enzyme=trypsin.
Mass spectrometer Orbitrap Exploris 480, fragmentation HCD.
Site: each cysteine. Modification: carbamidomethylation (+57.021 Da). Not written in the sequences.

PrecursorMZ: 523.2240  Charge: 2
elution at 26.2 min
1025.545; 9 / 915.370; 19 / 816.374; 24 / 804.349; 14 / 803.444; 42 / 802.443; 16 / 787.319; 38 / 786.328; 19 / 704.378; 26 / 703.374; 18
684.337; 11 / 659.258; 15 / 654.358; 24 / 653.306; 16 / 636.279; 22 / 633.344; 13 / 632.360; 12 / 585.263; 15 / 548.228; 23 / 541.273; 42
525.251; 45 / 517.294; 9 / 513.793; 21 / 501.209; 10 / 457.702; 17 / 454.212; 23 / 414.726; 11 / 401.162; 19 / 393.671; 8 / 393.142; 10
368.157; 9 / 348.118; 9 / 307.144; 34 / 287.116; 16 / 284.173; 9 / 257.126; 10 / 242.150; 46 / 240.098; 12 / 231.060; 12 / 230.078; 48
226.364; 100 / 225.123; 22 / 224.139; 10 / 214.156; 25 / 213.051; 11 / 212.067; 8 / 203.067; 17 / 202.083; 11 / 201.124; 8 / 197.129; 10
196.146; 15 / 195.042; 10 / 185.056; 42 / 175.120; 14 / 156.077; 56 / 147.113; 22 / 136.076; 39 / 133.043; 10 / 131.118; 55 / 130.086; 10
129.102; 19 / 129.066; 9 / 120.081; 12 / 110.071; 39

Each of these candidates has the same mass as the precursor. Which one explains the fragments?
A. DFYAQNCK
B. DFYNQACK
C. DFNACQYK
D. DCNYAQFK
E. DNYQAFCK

Answer: E (DNYQAFCK). Match counts for b and y ions: 2 for A, 2 for B, 1 for C, 1 for D and 8 for E.

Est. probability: 99%
Peak assignments: 120.081 immonium F, 129.102 y1-H2O, 130.086 y1-NH3, 133.043 immonium C(cam), 136.076 immonium Y, 147.113 y1, 202.083 a2, 212.067 b2-H2O, 213.051 b2-NH3, 230.078 b2, 307.144 y2, 393.142 b3, 454.212 y3, 525.251 y4, 636.279 y5-NH3, 653.306 y5, 816.374 y6